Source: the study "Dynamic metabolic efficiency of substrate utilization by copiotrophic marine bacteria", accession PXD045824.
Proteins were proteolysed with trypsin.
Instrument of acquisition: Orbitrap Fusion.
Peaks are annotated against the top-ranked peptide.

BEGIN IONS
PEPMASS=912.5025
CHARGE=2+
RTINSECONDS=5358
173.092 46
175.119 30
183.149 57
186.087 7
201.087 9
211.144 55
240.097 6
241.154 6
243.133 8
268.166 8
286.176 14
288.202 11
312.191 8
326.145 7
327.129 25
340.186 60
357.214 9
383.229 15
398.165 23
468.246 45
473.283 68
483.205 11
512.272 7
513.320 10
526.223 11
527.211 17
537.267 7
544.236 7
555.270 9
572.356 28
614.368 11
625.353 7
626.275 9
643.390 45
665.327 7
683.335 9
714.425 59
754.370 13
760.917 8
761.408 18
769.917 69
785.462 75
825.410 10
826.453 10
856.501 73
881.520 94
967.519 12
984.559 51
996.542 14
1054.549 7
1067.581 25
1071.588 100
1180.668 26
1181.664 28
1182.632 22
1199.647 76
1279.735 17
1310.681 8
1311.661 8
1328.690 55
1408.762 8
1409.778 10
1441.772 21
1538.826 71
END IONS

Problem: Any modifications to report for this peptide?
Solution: None to report.

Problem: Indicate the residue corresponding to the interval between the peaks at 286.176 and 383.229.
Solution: The match is proline (P): gap 97.053, residue mass 97.053.

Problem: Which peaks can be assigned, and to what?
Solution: {"y1 +R": 175.119, "y2 +I": 288.202, "y4 +GQ": 473.283, "y5 +V": 572.356, "y6 +A": 643.390, "y7 +A": 714.425, "y8 +A": 785.462, "y9 +A": 856.501, "y10 +Q": 984.559, "y11 +S": 1071.588, "y12 +Q": 1199.647, "y13 +E": 1328.690, "y14 +L": 1441.772, "y15 +P": 1538.826, "y15²⁺": 769.917, "y16²⁺ +L": 826.453, "b2 +TA": 173.092, "b3 +L": 286.176, "b4 +P": 383.229, "b6 +LE": 625.353, "y12-NH3": 1182.632, "y13-H2O": 1310.681, "y13-NH3": 1311.661, "y15-H2O²⁺": 760.917, "y15-NH3²⁺": 761.408, "b3-H2O": 268.166, "internal LP-CO": 183.149, "internal LP": 211.144, "internal LE": 243.133, "internal PLE": 340.186, "internal PLEQ": 468.246, "internal PLEQSQ": 683.335}

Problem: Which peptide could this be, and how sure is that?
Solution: TALPLEQSQAAAAVGQIR - very high
Likely also present: QGSAAEVLADPAVTPLGAR, charge 2, m/z 911.99; its peaks: b2 186.087, b6 544.236, y9 881.520, y10 996.542, y11 1067.581, y12 1180.668, y13 1279.735